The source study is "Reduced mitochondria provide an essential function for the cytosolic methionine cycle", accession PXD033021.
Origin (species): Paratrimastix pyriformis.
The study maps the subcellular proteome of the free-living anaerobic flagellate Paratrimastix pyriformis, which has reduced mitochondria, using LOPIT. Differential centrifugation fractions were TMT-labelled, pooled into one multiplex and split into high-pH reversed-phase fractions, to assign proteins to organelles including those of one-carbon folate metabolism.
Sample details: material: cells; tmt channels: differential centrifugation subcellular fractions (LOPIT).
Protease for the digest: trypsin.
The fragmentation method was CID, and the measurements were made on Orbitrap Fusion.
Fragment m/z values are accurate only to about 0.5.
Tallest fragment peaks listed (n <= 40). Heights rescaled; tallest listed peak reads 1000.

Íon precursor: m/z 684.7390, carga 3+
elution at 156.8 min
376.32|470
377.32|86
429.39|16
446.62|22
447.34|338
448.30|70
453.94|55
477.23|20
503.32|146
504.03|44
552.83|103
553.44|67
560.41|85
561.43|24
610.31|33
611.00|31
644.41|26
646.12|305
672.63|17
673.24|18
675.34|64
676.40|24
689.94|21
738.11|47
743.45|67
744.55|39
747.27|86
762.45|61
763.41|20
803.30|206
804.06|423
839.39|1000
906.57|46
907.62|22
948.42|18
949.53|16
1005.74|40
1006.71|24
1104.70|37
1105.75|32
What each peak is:
376.32 y1
447.34 y2
560.41 y3
675.34 y4
762.45 y5
644.41 b4
743.45 b5
906.57 b6
1005.74 b7
1104.70 b8
552.83 b8²⁺
610.31 b9²⁺
646.12 b10²⁺
747.27 b12²⁺
803.30 b13²⁺
839.39 b14²⁺
738.11 b12-H2O²⁺
503.32 a3 or b7²⁺
377.32 y1 iso1
448.30 y2 iso1
561.43 y3 iso1
676.40 y4 iso1
763.41 y5 iso1
907.62 b6 iso1
1006.71 b7 iso1
1105.75 b8 iso1
Best hit: (tmt)-TSLIVYVVDASDLAK(tmt) (prob. 0.99)
Formula: C88[13C]8H160N18[15N]2O28
Calculated monoisotopic mass: 2051.1920 Da
Precursor mass error: +1.5 ppm
Intensity explained: 81%
Source protein: Tubulin binding cofactor C (PAPYR_293, A0ABQ8UVC7)
Residues: 391-405
Protein's organism: Paratrimastix pyriformis
Precursor neutral mass: 2051.195 Da